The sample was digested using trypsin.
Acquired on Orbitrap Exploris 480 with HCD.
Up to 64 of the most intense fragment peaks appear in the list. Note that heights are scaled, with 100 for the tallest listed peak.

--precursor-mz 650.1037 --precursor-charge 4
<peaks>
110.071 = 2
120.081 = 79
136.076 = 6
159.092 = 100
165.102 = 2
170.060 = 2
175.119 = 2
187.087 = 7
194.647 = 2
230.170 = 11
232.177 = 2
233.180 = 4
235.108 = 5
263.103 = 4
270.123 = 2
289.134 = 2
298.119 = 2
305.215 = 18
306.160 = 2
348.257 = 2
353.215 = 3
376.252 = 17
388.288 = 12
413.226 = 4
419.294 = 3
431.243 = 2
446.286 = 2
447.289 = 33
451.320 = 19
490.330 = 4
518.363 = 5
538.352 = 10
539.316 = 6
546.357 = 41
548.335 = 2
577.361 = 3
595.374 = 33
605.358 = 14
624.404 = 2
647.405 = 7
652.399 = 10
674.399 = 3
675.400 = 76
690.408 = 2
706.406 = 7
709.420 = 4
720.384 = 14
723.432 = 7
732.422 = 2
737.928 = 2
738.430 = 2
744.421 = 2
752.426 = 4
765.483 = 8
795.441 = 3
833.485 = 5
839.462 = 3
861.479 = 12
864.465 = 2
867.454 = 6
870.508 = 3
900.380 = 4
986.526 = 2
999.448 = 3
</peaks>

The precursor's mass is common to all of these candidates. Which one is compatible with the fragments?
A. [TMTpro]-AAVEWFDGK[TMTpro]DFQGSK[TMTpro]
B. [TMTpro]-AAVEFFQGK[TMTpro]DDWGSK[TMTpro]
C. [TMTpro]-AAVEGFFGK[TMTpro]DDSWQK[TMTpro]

[TMTpro]-AAVEWFDGK[TMTpro]DFQGSK[TMTpro] (A). The number of matched b and y ions is 14 for A, 7 for B and 6 for C.

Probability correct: 99%
Assignments: 451.32 (y1), 538.35 (y2), 595.37 (y3), 723.43 (y4), 870.51 (y5), 709.42 (y7++), 737.93 (y8++), 795.44 (y9++), 376.25 (b1), 447.29 (b2), 546.36 (b3), 675.40 (b4), 861.48 (b5), 864.47 (b10++), 577.36 (y3-H2O), 706.41 (y4-NH3), 353.22 (y4-H2O++), 348.26 (a1), 419.29 (a2), 518.36 (a3), 647.41 (a4), 833.49 (a5), 235.11 (internal-FD-CO), 263.10 (internal-FD), 490.33 (internal-GK[TMTpro]), 548.34 (internal-K[TMTpro]D), 605.36 (internal-DGK[TMTpro]), 720.38 (internal-DGK[TMTpro]D), 752.43 (internal-FDGK[TMTpro]), 120.08 (immonium F), 159.09 (immonium W), 305.22 (whole tag), 738.43 (y8++ isotope)